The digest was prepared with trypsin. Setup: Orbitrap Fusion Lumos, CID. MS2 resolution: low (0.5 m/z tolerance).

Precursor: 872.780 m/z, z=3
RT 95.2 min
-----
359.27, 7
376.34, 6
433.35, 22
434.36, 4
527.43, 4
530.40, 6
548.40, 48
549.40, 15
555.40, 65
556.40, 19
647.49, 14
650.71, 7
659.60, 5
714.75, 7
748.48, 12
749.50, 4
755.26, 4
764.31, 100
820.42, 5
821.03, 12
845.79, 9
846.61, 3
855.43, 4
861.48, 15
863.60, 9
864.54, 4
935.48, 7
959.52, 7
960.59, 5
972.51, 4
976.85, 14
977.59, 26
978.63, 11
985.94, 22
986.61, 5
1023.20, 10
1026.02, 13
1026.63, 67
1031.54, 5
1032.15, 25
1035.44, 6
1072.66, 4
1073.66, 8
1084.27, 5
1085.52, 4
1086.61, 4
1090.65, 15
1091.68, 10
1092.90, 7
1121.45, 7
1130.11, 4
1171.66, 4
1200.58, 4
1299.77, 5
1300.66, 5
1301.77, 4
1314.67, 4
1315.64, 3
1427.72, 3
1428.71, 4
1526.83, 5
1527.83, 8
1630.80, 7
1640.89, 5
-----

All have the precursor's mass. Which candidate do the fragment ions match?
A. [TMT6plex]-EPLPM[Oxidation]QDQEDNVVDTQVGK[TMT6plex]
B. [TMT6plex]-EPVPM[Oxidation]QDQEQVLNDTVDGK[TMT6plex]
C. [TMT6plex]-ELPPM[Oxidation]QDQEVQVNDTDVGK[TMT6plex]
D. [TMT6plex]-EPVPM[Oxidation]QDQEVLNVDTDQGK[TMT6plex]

It's B: [TMT6plex]-EPVPM[Oxidation]QDQEQVLNDTVDGK[TMT6plex].

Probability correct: 99%
Fragment ions:
y1 376.34
y2 433.35
y3 548.40
y4 647.49
y5 748.48
y6 863.60
y7 977.59
y8 1090.65
y10²⁺ 659.60
y13²⁺ 845.79
y16²⁺ 1031.54
b3 555.40
b10 1427.72
b11 1526.83
b11²⁺ 764.31
b12²⁺ 820.42
b15²⁺ 985.94
y3-H2O 530.40
y7-H2O 959.52
y8-NH3 1073.66
b16-H2O²⁺ 1026.02
a3 527.43
y2+i 434.36
y3+i 549.40
b3+i 556.40
y5+i 749.50
y6+i 864.54
y7+i 978.63
y8+i 1091.68